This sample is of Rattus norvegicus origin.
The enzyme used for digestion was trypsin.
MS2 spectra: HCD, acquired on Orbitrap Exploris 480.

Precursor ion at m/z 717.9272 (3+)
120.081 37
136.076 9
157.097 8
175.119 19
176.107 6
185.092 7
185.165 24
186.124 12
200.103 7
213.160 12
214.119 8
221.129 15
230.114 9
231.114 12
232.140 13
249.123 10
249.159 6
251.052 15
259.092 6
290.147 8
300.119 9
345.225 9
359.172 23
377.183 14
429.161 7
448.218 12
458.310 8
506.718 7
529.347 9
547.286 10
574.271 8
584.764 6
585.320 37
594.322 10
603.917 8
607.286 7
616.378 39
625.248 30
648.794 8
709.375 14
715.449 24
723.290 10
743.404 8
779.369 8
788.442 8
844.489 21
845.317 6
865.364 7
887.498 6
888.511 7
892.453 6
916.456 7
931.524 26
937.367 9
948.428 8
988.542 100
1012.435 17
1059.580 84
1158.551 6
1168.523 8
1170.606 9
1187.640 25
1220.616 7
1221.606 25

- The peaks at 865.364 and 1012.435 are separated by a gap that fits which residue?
  With a residue mass of 147.068, phenylalanine (F) matches the gap of 147.071.

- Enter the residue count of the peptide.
  It has 19 residues.

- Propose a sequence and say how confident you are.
  - EC(mmts)PSDEC(mmts)GAGVFM(ox)GSHFDR 99%

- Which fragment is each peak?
  120.081 immonium F, 175.119 y1, 251.052 a2, 290.147 y2, 506.718 y8++, 574.271 y4, 584.764 y10++, 625.248 y17+++, 648.794 y12++, 723.290 y13++, 845.317 y15++, 865.364 y7, 937.367 y17++, 948.428 y8-CH4SO, 1012.435 y8, 1168.523 y10